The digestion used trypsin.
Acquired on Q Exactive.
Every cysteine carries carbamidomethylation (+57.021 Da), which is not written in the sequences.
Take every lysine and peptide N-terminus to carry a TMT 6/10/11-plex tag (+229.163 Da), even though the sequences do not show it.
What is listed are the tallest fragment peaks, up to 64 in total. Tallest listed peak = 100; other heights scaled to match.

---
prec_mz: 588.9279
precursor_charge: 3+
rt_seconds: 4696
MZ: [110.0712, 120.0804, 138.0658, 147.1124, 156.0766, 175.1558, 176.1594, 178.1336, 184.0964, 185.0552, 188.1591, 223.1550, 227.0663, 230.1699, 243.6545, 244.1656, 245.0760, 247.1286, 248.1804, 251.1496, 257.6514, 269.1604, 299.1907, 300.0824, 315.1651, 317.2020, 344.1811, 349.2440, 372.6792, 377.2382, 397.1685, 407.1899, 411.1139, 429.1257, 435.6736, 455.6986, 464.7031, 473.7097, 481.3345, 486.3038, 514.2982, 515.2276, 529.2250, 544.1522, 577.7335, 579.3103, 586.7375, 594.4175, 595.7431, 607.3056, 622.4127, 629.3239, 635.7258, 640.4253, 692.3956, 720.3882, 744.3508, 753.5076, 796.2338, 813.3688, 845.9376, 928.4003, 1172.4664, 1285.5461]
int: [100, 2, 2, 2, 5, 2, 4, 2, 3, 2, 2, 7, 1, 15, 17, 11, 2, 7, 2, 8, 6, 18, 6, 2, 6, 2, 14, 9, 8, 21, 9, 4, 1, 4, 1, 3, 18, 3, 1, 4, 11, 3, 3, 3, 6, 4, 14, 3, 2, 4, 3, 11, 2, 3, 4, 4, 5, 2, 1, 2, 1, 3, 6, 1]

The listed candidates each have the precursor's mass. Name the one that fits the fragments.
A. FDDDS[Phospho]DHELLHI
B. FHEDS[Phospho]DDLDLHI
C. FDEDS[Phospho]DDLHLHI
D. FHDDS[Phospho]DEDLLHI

Answer: D
How many b and y ions does each candidate match? 3 for A, 4 for B, 3 for C and 9 for D.

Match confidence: firm, 99%
Assigned peaks:
mz,ion
269.1604,y2
377.2382,b1
514.2982,b2
257.6514,b2^2
629.3239,b3
315.1651,b3^2
744.3508,b4
372.6792,b4^2
635.7258,b8^2
251.1496,y2-18
813.3688,b5-98
407.1899,b5-98^2
928.4003,b6-98
464.7031,b6-98^2
529.2250,b7-98^2
1172.4664,b8-98
586.7375,b8-98^2
1285.5461,b9-98
349.2440,a1
486.3038,a2
227.0663,int(DE-18)
245.0760,int(DE)
110.0712,imm(H)
120.0804,imm(F)
230.1699,cleaved tag